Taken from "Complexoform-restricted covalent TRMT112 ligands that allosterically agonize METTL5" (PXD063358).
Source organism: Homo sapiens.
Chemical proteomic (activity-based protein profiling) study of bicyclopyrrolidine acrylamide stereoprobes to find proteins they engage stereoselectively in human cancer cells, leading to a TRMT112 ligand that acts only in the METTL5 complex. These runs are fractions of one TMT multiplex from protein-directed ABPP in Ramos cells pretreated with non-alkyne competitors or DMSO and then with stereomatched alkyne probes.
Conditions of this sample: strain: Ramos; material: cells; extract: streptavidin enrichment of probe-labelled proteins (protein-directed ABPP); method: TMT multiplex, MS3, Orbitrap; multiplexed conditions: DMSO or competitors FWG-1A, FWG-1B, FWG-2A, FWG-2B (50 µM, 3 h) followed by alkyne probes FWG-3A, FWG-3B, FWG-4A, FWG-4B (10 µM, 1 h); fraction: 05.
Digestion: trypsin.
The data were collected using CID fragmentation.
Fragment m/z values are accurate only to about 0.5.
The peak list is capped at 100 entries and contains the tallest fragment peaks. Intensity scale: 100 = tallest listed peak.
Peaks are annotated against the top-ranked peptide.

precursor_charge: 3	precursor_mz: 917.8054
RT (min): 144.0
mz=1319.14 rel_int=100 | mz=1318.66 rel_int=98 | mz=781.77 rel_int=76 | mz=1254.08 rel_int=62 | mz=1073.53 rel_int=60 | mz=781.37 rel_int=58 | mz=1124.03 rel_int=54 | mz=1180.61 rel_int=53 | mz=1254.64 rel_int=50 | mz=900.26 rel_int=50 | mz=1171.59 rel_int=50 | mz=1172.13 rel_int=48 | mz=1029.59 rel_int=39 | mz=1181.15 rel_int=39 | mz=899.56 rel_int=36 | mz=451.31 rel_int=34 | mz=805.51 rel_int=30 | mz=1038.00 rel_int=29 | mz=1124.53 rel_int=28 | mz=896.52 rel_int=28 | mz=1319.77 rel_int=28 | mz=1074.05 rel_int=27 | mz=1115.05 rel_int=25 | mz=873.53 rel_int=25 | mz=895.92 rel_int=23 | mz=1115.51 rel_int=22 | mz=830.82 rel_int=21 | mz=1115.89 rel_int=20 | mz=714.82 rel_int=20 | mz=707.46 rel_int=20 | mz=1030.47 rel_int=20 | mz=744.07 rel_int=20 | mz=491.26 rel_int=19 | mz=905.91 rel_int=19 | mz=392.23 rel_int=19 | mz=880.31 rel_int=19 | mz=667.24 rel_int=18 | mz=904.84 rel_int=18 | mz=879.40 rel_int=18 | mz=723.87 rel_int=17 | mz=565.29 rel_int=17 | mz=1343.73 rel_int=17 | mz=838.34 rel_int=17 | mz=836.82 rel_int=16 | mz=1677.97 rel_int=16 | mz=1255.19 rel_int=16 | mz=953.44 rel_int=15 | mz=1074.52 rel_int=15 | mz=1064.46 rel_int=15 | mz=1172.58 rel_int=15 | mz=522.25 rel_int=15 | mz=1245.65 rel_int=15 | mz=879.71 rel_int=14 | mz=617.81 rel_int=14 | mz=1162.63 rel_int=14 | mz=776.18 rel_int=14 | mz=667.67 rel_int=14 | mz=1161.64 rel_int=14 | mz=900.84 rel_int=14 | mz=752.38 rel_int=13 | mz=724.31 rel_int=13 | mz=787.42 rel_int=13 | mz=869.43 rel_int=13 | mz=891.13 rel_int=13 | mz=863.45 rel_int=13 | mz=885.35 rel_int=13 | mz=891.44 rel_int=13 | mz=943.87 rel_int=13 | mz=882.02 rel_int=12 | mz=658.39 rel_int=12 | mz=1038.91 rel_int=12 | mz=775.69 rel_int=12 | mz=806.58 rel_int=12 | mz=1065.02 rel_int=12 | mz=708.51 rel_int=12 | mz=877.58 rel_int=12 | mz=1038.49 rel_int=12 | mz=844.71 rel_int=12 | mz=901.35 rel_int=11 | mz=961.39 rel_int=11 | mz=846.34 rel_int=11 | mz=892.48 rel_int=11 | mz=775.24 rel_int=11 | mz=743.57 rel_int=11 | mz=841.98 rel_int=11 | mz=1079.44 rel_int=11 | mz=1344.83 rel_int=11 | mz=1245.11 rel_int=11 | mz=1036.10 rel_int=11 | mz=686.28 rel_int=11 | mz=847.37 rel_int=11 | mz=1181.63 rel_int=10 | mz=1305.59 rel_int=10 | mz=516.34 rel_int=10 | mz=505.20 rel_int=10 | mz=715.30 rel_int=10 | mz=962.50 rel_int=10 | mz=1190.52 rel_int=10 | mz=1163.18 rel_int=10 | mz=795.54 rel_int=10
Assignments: 392.23 -> y3 | 505.20 -> y4 | 516.34 -> b2-H2O | 617.81 -> b8++ | 667.67 -> b9++ | 723.87 -> b10++ | 781.77 -> b11++ | 895.92 -> b13++ | 961.39 -> y10 | 1038.00 -> b17++ | 1073.53 -> b18++ | 1124.03 -> b19++ | 1171.59 -> b20-H2O++ | 1180.61 -> b20++ | 1190.52 -> y12 | 1254.08 -> b21++ | 1305.59 -> y13 | 1319.14 -> b22++
Best hit: TK(tmtpro)PMLETEVLDNDGGGLATIFEP (confidence 0.99)
Modifications: a TMTpro tag on K2 | Formula: C115[13C]7H196N26[15N]2O41S | Calculated monoisotopic mass: 2750.4009 Da | Precursor error: -2.4 ppm | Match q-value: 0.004 | Source protein: Exportin-5 (XPO5, Q9HAV4) | Stretches of unproven order: T1-E8, N12-D13, G14-L17